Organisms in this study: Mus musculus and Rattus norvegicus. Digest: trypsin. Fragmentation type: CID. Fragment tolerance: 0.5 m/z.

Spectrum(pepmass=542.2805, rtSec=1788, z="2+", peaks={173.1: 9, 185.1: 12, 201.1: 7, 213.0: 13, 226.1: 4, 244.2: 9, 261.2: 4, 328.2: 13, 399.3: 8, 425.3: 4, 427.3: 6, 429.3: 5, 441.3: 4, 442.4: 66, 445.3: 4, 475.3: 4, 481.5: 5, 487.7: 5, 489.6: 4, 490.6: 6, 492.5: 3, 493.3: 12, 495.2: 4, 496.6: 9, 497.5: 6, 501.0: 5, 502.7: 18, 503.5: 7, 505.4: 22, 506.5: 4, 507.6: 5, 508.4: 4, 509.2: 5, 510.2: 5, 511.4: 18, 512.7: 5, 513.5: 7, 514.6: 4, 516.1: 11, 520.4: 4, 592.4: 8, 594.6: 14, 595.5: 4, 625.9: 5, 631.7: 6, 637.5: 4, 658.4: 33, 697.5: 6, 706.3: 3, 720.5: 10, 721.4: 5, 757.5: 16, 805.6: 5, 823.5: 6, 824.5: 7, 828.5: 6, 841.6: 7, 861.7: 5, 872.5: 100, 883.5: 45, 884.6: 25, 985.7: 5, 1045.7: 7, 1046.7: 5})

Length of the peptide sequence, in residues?
9 residues long.

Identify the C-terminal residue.
Lysine, i.e. K.

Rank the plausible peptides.
TVYQM[Oxidation]ALNK (secure, 98%)

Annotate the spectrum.
173.1 a2+; 201.1 b2+; 244.2 y2-NH3+; 261.2 y2+; 442.4 y7++; 445.3 y4+; 475.3 b4-NH3+; 592.4 y5+; 720.5 y6+; 721.4 y6+ iso1; 805.6 b7-H2O+; 823.5 b7+; 883.5 y7+; 884.6 y7+ iso1

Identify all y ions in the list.
y2, y4, y5, y6 and y7.